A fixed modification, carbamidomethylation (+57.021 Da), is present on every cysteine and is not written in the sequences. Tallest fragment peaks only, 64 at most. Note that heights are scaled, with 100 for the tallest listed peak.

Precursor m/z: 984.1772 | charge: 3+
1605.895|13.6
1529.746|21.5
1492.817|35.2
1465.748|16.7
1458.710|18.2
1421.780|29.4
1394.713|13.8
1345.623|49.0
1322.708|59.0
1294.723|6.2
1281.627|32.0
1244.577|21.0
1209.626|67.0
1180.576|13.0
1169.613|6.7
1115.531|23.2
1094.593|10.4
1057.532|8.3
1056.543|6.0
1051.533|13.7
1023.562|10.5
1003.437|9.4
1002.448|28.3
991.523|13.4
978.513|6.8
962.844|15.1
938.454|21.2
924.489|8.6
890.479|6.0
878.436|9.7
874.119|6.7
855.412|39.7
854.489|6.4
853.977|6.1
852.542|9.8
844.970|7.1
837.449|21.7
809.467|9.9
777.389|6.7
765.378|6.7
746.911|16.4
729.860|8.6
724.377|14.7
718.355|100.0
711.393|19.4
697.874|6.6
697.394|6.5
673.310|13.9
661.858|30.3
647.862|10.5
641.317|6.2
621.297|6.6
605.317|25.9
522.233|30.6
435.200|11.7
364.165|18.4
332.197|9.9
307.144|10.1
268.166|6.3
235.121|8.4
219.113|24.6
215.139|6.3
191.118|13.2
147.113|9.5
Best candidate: AFLTGPHISVADLVAITELM(ox)HPVSAGCK, probability 99%
Modifications: oxidation on M20 | Formula: C131H212N34O39S2 | Error: +0.2 ppm | Share of listed intensity explained: 87% | Bond coverage: 23 of 27 | From protein: glutathione transferase (Gstt3, A0A8I6GKZ0) | Position in protein: 213-240 | Precursor neutral mass: 2949.510 Da
Peak identities:
m/z 147.113: y1
m/z 307.144: y2
m/z 364.165: y3
m/z 435.200: y4
m/z 522.233: y5
m/z 621.297: y6
m/z 718.355: y7
m/z 855.412: y8
m/z 1002.448: y9
m/z 1115.531: y10
m/z 1244.577: y11
m/z 1345.623: y12
m/z 673.310: y12 2+
m/z 1458.710: y13
m/z 729.860: y13 2+
m/z 1529.746: y14
m/z 765.378: y14 2+
m/z 1057.532: y20 2+
m/z 219.113: b2
m/z 332.197: b3
m/z 724.377: b7
m/z 924.489: b9
m/z 1023.562: b10
m/z 1094.593: b11
m/z 1209.626: b12
m/z 605.317: b12 2+
m/z 1322.708: b13
m/z 661.858: b13 2+
m/z 1421.780: b14
m/z 711.393: b14 2+
m/z 1492.817: b15
m/z 746.911: b15 2+
m/z 1605.895: b16
m/z 853.977: b17 2+
m/z 938.454: y9-CH4SO
m/z 1051.533: y10-CH4SO
m/z 1180.576: y11-CH4SO
m/z 1281.627: y12-CH4SO
m/z 641.317: y12-CH4SO 2+
m/z 1394.713: y13-CH4SO
m/z 1465.748: y14-CH4SO
m/z 844.970: b17-H2O 2+
m/z 191.118: a2
m/z 1294.723: a13
m/z 962.844: precursor-CH4SO 3+
m/z 215.139: int. LT
m/z 235.121: int. PH

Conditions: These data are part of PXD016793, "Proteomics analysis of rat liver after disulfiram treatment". Taxon: Rattus norvegicus. Proteolysis: trypsin. The instrument was Q Exactive, and the fragmentation method was HCD.